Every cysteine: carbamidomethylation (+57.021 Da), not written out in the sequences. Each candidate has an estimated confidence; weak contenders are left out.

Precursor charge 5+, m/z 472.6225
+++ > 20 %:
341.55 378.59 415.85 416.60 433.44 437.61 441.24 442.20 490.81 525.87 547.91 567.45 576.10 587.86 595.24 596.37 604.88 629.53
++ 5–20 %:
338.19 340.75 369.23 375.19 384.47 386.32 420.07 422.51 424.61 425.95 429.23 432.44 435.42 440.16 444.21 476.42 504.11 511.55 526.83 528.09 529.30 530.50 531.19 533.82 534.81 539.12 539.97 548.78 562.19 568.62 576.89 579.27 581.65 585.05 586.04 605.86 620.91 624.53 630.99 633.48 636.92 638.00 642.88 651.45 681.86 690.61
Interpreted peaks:
338.19  y2
547.91  y8++
604.88  y9++
595.24  b5
525.87  b9++
633.48  b11++
690.61  b12++
Candidate sequences:
- T[Dehydrated]HMQDLKDVTNNVHYENYR (40%)
- THMQD[Dehydrated]LKDVTNNVHYENYR (35%)
- THMQDLKD[Dehydrated]VTNNVHYENYR (5%)
The doubt is over which residue is modified.

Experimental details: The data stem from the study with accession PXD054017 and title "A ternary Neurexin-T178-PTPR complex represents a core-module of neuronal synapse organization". The study's record names Mus musculus and Rattus norvegicus. The sample: material: brain membrane fraction; treatment: affinity purification with anti-TAFA2; method: Orbitrap Elite, CID top10. Peptides were generated by digestion with trypsin. Precursor fragmentation: CID. The fragment scans are low resolution (about ±0.5 m/z).